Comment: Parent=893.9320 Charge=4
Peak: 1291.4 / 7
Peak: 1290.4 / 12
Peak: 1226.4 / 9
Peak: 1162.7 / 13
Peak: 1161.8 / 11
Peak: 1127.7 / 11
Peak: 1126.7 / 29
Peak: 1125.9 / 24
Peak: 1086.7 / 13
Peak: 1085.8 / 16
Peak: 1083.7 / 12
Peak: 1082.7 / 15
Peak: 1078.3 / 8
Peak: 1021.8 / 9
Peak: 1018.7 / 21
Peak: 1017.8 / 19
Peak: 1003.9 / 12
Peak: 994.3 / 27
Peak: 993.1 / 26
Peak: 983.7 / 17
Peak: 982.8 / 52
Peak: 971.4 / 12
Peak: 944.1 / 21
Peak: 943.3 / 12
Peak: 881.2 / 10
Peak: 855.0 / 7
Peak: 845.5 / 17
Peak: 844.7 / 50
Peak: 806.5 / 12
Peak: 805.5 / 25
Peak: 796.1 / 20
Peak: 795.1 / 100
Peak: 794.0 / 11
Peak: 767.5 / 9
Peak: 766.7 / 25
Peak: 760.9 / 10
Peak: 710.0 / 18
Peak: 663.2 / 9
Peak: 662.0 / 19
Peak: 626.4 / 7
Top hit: (carb)-FQSSAVM(ox)ALQEASEAYLVGLFEDTNLC(cam)AIHAK [0.80] / something unlisted [0.20]
Matched peaks:
| m/z | ion |
|---|---|
| 710.0 | y(12)^2 |
| 795.1 | y(14)^2 |
| 844.7 | y(15)^2 |
| 982.8 | y(17)^2 |
| 1082.7 | y(19)^2 |
| 1161.8 | y(21)^2 |
| 1226.4 | y(22)^2 |
| 1290.4 | y(23)^2 |
| 1085.8 | y(30)^3 |
| 881.2 | b(8) |
| 994.3 | b(9) |
| 626.4 | b(11)^2 |
| 943.3 | b(17)^2 |
| 993.1 | b(18)^2 |
| 1078.3 | b(20)^2 |
| 855.0 | y(23)-NH3^3 |

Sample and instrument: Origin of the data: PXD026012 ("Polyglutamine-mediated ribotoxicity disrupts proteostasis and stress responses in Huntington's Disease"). Organisms in this study: Homo sapiens and Mus musculus. Conditions of this sample: method: CID, ion trap MS/MS peak list (MaxQuant). Digest: trypsin. Fragment tolerance: 0.5 m/z.